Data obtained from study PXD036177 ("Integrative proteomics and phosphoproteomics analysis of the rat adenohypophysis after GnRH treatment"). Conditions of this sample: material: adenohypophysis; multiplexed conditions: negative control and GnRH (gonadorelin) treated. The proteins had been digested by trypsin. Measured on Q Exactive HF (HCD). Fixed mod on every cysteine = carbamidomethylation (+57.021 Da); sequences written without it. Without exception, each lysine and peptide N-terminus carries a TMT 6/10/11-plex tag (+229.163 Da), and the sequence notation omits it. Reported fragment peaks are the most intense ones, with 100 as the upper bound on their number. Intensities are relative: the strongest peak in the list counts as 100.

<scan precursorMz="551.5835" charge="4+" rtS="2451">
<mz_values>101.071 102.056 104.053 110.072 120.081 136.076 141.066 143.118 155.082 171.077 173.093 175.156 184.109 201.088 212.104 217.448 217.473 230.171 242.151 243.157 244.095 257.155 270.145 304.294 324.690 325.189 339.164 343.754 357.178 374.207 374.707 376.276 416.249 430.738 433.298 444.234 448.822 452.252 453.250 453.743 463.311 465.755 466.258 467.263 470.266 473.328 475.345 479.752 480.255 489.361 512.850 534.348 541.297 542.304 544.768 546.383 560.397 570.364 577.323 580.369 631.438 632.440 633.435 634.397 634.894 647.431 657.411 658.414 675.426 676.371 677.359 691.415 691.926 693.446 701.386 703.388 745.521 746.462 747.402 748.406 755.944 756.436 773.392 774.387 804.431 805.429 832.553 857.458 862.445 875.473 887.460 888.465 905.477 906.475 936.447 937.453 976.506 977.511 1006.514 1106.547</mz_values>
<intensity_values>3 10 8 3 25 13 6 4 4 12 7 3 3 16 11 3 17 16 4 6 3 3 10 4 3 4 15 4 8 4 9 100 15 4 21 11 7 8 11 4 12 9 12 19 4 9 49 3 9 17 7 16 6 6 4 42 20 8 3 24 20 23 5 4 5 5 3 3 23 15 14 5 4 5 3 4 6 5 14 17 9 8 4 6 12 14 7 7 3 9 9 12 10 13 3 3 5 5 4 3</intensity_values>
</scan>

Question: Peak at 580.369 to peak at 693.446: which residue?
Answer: Between the peaks lies a gap of 113.077, matching leucine or isoleucine (L/I), for which the residue mass is 113.084.

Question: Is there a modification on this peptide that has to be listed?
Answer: No modification to report.

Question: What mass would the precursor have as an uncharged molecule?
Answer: The calculation (m/z − 1.00728) × 4 returns 2202.305 Da.

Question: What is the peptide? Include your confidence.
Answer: VKPLQDQNELFGK (99%)

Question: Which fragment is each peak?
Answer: [(101.071, "imm Q"), (102.056, "imm E"), (120.081, "imm F"), (230.171, "intact tag"), (343.754, "b2++"), (357.178, "int. LQD"), (376.276, "y1"), (433.298, "y2"), (448.822, "b4++"), (512.850, "b5++"), (570.364, "b6++"), (580.369, "y3"), (634.397, "b7++"), (634.894, "b7++ iso1"), (691.415, "b8++"), (693.446, "y4"), (755.944, "b9++")]
Likely interfering peptide: WPYAGTAEAVK/3 at m/z 550.98, with y2 475.345, y3 546.383, y4 675.426, b3 676.371, y5 746.462, b4 747.402, b5 804.431, b6 905.477, b7 976.506